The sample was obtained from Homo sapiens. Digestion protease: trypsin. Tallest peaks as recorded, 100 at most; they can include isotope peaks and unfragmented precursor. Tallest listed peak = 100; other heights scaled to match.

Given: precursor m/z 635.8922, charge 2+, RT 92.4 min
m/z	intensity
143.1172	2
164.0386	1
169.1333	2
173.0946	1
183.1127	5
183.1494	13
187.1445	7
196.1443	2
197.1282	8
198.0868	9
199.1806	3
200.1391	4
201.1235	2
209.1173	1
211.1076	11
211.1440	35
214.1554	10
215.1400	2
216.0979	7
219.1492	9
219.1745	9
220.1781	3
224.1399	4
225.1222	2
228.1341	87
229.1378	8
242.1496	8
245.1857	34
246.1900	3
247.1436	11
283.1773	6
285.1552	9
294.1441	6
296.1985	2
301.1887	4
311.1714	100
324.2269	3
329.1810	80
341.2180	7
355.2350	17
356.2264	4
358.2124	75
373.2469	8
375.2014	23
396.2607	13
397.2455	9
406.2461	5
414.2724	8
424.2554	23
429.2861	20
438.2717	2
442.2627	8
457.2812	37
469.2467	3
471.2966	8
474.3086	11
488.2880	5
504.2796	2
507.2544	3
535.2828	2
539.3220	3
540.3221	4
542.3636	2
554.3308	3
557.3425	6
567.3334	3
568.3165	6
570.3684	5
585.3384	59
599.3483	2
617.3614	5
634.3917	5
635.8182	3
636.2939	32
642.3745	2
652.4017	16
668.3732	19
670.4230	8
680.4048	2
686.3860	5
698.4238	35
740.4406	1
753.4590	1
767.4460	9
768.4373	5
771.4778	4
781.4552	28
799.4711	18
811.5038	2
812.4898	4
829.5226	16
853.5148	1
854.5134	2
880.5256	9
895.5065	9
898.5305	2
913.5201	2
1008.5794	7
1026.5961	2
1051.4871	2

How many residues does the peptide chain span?
11 amino acid residues.

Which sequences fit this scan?
LNTIPLFVQLL (0.99)

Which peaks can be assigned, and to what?
int IP-CO (183.1494); int TI-CO (187.1445); int TI-H2O (197.1282); int NT-H2O (198.0868); a2 (200.1391); b2-NH3 (211.1076); int IP (211.1440); int QL-CO (214.1554); int TI (215.1400); int NT (216.0979); int FV-CO (219.1492); b2 (228.1341); b2+i (229.1378); int QL (242.1496); y2 (245.1857); y2+i (246.1900); int FV (247.1436); a3 (301.1887); b3-H2O (311.1714); int IPL (324.2269); b3 (329.1810); int VQL (341.2180); y3-H2O (355.2350); int PLF (358.2124); y3 (373.2469); int FVQ (375.2014); a4 (414.2724); b4-H2O (424.2554); b4 (442.2627); int PLFV (457.2812); int IPLF (471.2966); int LFVQ (488.2880); b5 (539.3220); int PLFVQ (585.3384); b6 (652.4017); int PLFVQL (698.4238); a7 (771.4778); b7-H2O (781.4552); b7 (799.4711); y7-NH3 (812.4898); y7 (829.5226); b8-H2O (880.5256); b8 (898.5305); b9-H2O (1008.5794); b9 (1026.5961)

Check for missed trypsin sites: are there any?
Zero missed sites.

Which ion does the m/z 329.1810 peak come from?
What appears at m/z 329.1810 is b3, namely the first 3 residues (LNT), charge 1+.

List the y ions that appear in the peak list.
y2, y3 and y7.

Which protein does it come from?
Junction plakoglobin (JUP, P14923), residues 583 to 593; it is shared, with other genes numbering 1.